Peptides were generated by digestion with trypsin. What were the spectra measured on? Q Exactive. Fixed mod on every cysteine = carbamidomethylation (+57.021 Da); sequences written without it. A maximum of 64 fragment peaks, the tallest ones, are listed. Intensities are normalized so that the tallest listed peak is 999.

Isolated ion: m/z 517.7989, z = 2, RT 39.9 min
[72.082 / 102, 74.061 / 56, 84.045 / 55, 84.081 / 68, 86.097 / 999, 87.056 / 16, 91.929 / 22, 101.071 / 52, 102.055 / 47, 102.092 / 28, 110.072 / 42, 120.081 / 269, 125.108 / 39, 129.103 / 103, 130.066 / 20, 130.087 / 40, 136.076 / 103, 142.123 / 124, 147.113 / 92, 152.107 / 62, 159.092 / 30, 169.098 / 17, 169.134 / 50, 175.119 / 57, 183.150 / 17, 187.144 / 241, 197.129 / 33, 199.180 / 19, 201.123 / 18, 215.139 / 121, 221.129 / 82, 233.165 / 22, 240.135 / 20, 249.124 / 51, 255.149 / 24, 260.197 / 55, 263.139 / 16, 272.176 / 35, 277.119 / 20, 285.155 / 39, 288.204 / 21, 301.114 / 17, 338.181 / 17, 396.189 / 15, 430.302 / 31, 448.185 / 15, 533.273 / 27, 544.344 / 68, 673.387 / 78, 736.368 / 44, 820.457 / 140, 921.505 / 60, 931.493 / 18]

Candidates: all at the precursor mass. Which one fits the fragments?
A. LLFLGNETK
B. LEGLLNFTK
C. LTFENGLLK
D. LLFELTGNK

LTFENGLLK, labeled C.

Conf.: 0.99
Marked peaks: 86.097 (Imm-L/I); 120.081 (Imm-F); 187.144 (a2); 820.457 (y7); 215.139 (b2); 129.103 (y1-H2O); 147.113 (y1); 221.129 (int. TF-CO); 673.387 (y6); 84.081 (Imm-K-NH3); 544.344 (y5); 921.505 (y8); 74.061 (Imm-T); 260.197 (y2); 84.045 (Imm-E-H2O); 249.124 (int. TF); 102.055 (Imm-E); 130.087 (y1-NH3); 285.155 (int. NGL); 197.129 (b2-H2O); 430.302 (y4); 277.119 (int. FE); 301.114 (int. ENG); 87.056 (Imm-N); 448.185 (int. FENG)